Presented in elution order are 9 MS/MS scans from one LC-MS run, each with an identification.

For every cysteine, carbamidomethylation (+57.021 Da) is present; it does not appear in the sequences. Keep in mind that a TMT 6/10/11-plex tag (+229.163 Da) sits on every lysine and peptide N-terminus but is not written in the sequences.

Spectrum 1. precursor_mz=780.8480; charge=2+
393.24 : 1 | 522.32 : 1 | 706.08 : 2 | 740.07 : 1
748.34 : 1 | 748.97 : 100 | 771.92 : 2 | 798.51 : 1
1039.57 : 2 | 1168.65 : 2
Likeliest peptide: EQM(ox)EFEESMR - 0.90
Modified residues: oxidation on M3 | Mass error: +1.0 ppm | Bond coverage: 2 of 9 | Species: Homo sapiens | Neutral mass: 1559.681 Da
Fragment matches:
mz,ion
393.24,y3
522.32,y4
1039.57,b6
1168.65,b7
771.92,prec-H2O 2+

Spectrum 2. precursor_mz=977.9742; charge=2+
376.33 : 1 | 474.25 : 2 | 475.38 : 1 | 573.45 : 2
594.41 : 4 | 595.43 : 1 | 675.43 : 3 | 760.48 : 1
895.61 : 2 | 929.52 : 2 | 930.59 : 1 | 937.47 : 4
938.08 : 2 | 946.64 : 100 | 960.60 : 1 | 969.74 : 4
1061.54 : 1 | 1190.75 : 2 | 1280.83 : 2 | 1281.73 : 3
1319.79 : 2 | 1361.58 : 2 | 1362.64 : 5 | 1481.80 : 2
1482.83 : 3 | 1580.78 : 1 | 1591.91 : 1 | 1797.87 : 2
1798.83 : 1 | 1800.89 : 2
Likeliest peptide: EDSNPNSSGEDAFK - 0.90
Modified residues: only the fixed ones | Mass error: +0.9 ppm | Bond coverage: 5 of 13 | Species: Homo sapiens | Neutral mass: 1953.934 Da
Fragment matches:
mz,ion
376.33,y1
594.41,y3
895.61,y6
474.25,b2
675.43,b4
1361.58,b11
595.43,y3 13C

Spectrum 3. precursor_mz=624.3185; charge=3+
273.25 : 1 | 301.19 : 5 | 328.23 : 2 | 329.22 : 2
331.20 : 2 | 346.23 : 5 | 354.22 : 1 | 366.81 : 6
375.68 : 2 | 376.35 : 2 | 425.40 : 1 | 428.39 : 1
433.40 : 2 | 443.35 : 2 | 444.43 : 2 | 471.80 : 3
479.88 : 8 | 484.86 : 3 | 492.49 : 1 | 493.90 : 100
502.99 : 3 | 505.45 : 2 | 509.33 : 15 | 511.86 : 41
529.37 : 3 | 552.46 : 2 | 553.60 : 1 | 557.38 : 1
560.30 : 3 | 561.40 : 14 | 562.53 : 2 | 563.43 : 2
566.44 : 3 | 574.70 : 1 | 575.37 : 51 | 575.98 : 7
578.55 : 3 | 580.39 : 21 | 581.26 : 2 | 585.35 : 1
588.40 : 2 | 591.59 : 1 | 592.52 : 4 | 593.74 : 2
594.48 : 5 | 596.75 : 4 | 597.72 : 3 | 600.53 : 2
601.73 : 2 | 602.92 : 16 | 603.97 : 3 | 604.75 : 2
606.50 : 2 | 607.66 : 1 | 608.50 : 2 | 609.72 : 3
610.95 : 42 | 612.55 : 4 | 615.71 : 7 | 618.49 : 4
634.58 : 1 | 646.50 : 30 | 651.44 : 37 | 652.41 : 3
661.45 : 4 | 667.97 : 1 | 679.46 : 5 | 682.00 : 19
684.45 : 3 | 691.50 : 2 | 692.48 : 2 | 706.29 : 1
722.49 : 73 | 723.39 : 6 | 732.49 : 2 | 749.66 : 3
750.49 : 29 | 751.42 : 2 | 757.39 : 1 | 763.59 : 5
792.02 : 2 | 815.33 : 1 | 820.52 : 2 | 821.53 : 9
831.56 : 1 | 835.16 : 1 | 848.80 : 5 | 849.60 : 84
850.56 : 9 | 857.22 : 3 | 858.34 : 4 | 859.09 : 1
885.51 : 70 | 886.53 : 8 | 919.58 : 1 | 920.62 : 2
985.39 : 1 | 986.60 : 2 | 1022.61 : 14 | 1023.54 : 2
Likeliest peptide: QGYTAVHYAAAYGNR - 0.99
Modified residues: only the fixed ones | Mass error: +0.6 ppm | Bond coverage: 11 of 14 | Species: Homo sapiens | Neutral mass: 1869.934 Da
Fragment matches:
mz,ion
346.23,y3
509.33,y4
580.39,y5
651.44,y6
722.49,y7
885.51,y8
1022.61,y9
511.86,y9 2+
578.55,b3
679.46,b4
750.49,b5
849.60,b6
493.90,b7 2+
575.37,b8 2+
610.95,b9 2+
646.50,b10 2+
682.00,b11 2+
763.59,b12 2+
792.02,b13 2+
328.23,y3-H2O
661.45,b4-H2O
821.53,a6
561.40,y10 2+ or b3-NH3
581.26,y5 13C
652.41,y6 13C
723.39,y7 13C
751.42,b5 13C
850.56,b6 13C
886.53,y8 13C
1023.54,y9 13C

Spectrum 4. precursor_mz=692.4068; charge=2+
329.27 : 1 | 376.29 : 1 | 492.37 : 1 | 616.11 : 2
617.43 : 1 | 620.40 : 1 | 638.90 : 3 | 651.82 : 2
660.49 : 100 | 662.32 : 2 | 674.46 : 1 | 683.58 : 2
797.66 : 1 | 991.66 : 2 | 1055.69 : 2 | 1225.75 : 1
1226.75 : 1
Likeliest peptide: VYQM(ox)LQK - 0.90
Modified residues: oxidation on M4 | Mass error: -0.5 ppm | Bond coverage: 5 of 6 | Species: Homo sapiens | Neutral mass: 1382.799 Da
Fragment matches:
mz,ion
376.29,y1
617.43,y3
1055.69,y6
329.27,b1
492.37,b2
620.40,b3
683.58,prec-H2O 2+

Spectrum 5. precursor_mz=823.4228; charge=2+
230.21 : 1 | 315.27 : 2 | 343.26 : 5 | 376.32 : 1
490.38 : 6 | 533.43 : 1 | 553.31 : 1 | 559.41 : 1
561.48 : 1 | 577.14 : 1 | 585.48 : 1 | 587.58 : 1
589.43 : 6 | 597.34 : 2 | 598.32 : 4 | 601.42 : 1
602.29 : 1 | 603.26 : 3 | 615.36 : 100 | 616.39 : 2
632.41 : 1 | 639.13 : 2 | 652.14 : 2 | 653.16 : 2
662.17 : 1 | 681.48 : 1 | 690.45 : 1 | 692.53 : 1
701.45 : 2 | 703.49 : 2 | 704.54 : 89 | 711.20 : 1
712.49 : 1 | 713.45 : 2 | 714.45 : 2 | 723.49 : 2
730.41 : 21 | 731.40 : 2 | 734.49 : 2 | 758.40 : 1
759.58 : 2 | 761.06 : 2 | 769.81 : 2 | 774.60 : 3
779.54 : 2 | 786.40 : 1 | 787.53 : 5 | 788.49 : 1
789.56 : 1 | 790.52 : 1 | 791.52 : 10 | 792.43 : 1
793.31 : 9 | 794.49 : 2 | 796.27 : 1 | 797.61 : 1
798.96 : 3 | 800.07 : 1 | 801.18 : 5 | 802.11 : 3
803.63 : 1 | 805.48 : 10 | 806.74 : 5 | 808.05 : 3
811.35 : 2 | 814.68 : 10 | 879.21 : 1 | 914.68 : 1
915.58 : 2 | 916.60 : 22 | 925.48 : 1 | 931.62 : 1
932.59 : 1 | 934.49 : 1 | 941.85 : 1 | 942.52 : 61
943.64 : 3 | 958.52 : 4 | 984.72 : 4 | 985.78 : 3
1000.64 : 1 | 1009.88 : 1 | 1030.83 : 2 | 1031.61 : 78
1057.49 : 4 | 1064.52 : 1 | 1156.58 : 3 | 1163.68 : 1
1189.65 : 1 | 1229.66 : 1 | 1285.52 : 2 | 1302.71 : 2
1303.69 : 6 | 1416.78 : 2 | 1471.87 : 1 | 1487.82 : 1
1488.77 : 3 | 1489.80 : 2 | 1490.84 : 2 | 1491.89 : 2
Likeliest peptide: LFVDPDDPTQNR - 0.99
Modified residues: only the fixed ones | Mass error: +0.0 ppm | Bond coverage: 6 of 11 | Species: Homo sapiens | Neutral mass: 1644.831 Da
Fragment matches:
mz,ion
615.36,y5
730.41,y6
942.52,y8
1057.49,y9
1156.58,y10
1303.69,y11
343.26,b1
490.38,b2
589.43,b3
704.54,b4
916.60,b6
1031.61,b7
598.32,y5-NH3
713.45,y6-NH3
814.68,prec-H2O 2+
616.39,y5 13C
731.40,y6 13C
943.64,y8 13C

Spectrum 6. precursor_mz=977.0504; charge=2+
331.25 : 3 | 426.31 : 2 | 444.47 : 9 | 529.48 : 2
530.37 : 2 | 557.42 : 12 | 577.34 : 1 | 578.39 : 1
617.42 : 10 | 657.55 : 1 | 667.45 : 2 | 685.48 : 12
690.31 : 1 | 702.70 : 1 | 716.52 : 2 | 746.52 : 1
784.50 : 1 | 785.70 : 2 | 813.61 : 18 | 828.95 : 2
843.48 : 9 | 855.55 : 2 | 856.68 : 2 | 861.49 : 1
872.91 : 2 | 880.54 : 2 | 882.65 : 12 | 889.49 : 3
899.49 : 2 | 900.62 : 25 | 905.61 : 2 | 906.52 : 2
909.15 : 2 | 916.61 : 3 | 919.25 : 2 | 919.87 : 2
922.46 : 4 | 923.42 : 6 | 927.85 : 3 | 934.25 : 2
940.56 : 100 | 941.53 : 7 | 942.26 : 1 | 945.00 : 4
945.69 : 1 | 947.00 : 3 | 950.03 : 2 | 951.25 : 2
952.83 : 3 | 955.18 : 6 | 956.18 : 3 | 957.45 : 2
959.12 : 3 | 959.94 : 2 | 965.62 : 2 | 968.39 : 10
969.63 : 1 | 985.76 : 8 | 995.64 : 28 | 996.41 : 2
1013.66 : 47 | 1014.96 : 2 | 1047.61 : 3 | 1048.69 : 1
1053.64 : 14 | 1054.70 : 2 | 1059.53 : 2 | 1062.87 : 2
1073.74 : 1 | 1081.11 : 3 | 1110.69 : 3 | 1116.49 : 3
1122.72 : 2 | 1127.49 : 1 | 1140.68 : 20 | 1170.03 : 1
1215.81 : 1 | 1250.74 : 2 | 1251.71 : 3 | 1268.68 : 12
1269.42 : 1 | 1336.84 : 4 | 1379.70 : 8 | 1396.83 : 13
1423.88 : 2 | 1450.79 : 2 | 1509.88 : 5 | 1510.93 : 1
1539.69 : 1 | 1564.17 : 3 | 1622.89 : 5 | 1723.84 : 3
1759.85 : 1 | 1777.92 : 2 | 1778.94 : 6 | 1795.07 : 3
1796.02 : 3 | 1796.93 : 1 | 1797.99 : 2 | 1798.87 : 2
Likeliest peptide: TLLQQSLPPESQQVR - 0.99
Modified residues: only the fixed ones | Mass error: -1.6 ppm | Bond coverage: 11 of 14 | Species: Homo sapiens | Neutral mass: 1952.086 Da
Fragment matches:
mz,ion
530.37,y4
617.42,y5
843.48,y7
940.56,y8
1053.64,y9
1140.68,y10
1268.68,y11
1396.83,y12
1509.88,y13
1622.89,y14
331.25,b1
444.47,b2
557.42,b3
685.48,b4
813.61,b5
900.62,b6
1013.66,b7
1110.69,b8
1336.84,b10
1778.94,b14
922.46,y8-H2O
1251.71,y11-NH3
1379.70,y12-NH3
882.65,b6-H2O
995.64,b7-H2O
985.76,a7
968.39,prec-H2O 2+
941.53,y8 13C
1054.70,y9 13C
1510.93,y13 13C

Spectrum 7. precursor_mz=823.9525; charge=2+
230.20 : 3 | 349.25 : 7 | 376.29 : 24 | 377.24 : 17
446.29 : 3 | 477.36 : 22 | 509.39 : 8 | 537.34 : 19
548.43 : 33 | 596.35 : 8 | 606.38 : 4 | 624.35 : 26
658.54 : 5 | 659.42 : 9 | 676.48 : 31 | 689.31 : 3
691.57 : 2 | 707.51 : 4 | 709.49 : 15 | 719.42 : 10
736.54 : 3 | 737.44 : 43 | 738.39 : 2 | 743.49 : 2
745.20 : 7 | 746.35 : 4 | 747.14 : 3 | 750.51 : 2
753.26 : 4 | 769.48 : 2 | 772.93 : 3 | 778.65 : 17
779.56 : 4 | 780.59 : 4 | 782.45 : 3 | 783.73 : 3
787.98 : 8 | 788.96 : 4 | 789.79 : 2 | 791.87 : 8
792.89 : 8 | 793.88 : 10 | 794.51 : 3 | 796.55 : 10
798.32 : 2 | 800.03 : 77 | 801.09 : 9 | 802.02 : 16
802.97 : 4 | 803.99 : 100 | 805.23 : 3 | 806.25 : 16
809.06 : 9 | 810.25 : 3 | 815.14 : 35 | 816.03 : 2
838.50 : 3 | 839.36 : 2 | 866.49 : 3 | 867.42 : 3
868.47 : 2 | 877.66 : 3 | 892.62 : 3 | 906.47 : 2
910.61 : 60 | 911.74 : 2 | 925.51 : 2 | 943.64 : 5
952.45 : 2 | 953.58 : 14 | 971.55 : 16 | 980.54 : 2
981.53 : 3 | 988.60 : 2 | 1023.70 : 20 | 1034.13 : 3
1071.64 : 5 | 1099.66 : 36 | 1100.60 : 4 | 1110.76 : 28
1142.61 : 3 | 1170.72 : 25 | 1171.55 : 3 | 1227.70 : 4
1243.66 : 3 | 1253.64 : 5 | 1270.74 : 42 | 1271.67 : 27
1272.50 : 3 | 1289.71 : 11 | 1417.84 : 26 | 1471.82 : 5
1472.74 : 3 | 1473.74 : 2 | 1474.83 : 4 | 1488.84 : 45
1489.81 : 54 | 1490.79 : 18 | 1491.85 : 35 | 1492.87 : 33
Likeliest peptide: FCSLSFQATK - 0.99
Modified residues: only the fixed ones | Mass error: +0.1 ppm | Bond coverage: 8 of 9 | Species: Homo sapiens | Neutral mass: 1645.890 Da
Fragment matches:
mz,ion
376.29,y1
477.36,y2
548.43,y3
676.48,y4
910.61,y6
1023.70,y7
1110.76,y8
1270.74,y9
537.34,b2
624.35,b3
737.44,b4
971.55,b6
1099.66,b7
1170.72,b8
658.54,y4-H2O
659.42,y4-NH3
892.62,y6-H2O
606.38,b3-H2O
719.42,b4-H2O
953.58,b6-H2O
349.25,a1
509.39,a2
596.35,a3
709.49,a4
1071.64,a7
1142.61,a8
1243.66,a9
815.14,prec-H2O 2+
738.39,b4 13C
911.74,y6 13C
1100.60,b7 13C
1171.55,b8 13C

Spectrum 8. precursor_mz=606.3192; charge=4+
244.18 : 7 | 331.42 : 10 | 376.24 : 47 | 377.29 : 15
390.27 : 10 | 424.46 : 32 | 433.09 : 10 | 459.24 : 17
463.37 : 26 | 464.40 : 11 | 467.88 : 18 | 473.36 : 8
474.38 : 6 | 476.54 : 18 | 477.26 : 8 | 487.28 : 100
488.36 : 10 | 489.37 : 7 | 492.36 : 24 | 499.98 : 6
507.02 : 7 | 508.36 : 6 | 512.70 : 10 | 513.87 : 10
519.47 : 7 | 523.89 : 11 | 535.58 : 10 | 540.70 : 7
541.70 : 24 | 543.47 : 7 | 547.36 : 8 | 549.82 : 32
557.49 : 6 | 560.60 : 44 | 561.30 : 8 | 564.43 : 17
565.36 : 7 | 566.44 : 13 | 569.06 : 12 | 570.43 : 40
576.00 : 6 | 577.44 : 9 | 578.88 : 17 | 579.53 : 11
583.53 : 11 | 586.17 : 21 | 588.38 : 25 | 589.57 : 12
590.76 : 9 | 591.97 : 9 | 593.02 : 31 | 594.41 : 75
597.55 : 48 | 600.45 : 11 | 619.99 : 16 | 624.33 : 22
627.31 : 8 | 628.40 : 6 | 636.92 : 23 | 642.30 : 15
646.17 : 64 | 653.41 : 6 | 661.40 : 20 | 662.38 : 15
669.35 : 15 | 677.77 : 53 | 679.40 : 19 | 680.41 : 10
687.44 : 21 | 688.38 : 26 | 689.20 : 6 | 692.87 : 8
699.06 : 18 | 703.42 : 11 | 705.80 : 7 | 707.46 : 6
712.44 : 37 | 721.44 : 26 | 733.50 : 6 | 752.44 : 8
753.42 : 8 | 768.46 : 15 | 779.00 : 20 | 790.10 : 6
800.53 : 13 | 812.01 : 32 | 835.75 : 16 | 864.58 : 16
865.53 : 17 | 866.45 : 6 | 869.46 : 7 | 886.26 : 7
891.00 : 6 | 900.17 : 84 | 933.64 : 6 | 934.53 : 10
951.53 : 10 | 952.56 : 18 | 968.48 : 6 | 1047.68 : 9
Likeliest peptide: SLLGSISCHVLCLEHPGSAR - 0.99
Modified residues: only the fixed ones | Mass error: +0.7 ppm | Bond coverage: 14 of 19 | Species: Homo sapiens | Neutral mass: 2421.248 Da
Fragment matches:
mz,ion
390.27,y4
487.28,y5
244.18,y5 2+
624.33,y6
753.42,y7
570.43,y10 2+
619.99,y11 2+
688.38,y12 2+
768.46,y13 2+
812.01,y14 2+
543.47,b3
600.45,b4
687.44,b5
800.53,b6
1047.68,b8
593.02,b9 2+
642.30,b10 2+
699.06,b11 2+
779.00,b12 2+
835.75,b13 2+
900.17,b14 2+
968.48,b15 2+
646.17,b15 3+
669.35,b5-H2O
869.46,b7-H2O
488.36,y5 13C

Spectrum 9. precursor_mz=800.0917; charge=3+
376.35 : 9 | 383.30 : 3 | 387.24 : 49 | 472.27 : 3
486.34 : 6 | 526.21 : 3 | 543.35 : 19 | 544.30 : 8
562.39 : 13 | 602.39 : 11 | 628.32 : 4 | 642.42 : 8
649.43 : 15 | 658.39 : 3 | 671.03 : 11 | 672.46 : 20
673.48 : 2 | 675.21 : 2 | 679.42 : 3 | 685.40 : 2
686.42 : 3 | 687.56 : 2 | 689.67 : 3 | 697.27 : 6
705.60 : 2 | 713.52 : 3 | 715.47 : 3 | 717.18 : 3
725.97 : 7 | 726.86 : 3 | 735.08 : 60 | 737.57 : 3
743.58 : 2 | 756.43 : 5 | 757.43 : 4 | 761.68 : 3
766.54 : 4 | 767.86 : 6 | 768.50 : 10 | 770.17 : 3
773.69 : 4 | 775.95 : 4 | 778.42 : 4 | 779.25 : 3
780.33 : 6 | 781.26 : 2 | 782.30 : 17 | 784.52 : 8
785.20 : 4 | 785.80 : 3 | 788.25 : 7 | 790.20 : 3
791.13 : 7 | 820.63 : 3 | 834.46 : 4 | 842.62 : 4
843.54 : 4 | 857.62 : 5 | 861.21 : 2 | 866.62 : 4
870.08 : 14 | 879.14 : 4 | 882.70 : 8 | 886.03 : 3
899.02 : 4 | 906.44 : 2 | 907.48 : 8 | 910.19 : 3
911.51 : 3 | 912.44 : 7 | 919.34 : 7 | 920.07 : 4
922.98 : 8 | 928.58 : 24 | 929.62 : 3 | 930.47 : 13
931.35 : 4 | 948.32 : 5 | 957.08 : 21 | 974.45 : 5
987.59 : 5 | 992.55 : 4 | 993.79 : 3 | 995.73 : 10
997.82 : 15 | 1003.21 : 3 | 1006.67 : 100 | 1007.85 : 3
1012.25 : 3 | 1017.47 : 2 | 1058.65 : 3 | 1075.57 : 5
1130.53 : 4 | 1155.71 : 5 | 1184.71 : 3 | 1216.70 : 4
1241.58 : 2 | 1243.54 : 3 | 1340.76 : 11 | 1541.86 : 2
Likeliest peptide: EISLPILCNASNGSAVGVPDR - 0.99
Modified residues: only the fixed ones | Mass error: +0.3 ppm | Bond coverage: 12 of 20 | Species: Homo sapiens | Neutral mass: 2397.253 Da
Fragment matches:
mz,ion
387.24,y3
543.35,y5
642.42,y6
713.52,y7
1058.65,y11
472.27,b2
672.46,b4
882.70,b6
995.73,b7
1155.71,b8
1340.76,b10
671.03,b10 2+
1541.86,b12
843.54,b14 2+
928.58,b16 2+
957.08,b17 2+
1006.67,b18 2+
870.08,b15-H2O 2+
997.82,b18-H2O 2+
544.30,y5 13C
673.48,b4 13C

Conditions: Material from Homo sapiens was analysed. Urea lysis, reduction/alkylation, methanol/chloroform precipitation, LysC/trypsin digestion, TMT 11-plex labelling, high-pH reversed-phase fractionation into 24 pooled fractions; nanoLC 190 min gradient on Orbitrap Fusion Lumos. Recorded for this sample: run type: fraction series; strain: Jurkat; material: cells; health: T-cell acute lymphoblastic leukemia cell line; time: 4 hours; tmt channels: vehicle (DMSO) x3, ALV1 1 µM, ALV2 1 µM; fraction: 21. Proteins were subjected to digestion with trypsin. Instrument = Orbitrap Fusion Lumos; fragmentation = CID. Fragments were measured at unit resolution, so match them within 0.5 m/z.